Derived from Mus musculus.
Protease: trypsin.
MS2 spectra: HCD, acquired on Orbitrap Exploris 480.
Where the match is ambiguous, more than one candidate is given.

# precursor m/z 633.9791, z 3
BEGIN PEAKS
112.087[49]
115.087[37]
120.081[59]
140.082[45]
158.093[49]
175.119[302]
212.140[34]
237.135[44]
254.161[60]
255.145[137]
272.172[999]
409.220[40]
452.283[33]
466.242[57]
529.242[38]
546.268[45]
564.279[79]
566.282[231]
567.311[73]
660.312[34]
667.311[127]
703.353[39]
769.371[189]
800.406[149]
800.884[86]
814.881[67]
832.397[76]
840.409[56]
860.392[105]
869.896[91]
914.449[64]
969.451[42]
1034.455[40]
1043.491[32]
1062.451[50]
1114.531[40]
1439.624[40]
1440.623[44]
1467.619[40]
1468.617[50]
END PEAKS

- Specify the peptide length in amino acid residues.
  13 residues in total.

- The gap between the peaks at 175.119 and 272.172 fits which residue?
  The spacing comes out at 97.053. That corresponds to proline (P), residue mass 97.053.

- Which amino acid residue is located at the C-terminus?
  R = arginine.

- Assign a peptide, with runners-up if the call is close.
  (tmtpro)-FDSDAENPRYEPR
Reliability: very strong
Alternatives: none found

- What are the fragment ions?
  175.119 y1 | 272.172 y2 | 564.279 y4 | 409.220 y6(2+) | 466.242 y7(2+) | 566.282 y9(2+) | 667.311 y11(2+) | 452.283 b1 | 567.311 b2 | 769.371 b4 | 840.409 b5 | 969.451 b6 | 814.881 b11(2+) | 158.093 y1-17 | 254.161 y2-18 | 255.145 y2-17 | 546.268 y4-18 | 703.353 y5-17 | 800.406 y6-17 | 914.449 y7-17 | 1043.491 y8-17 | 1114.531 y9-17 | 660.312 b9-17(2+) | 112.087 imm. R-17 | 120.081 imm. F

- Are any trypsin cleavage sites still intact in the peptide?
  Total missed: 1 (after R9).

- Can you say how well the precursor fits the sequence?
  Theoretical m/z = 633.9767, thus error = +3.7 ppm.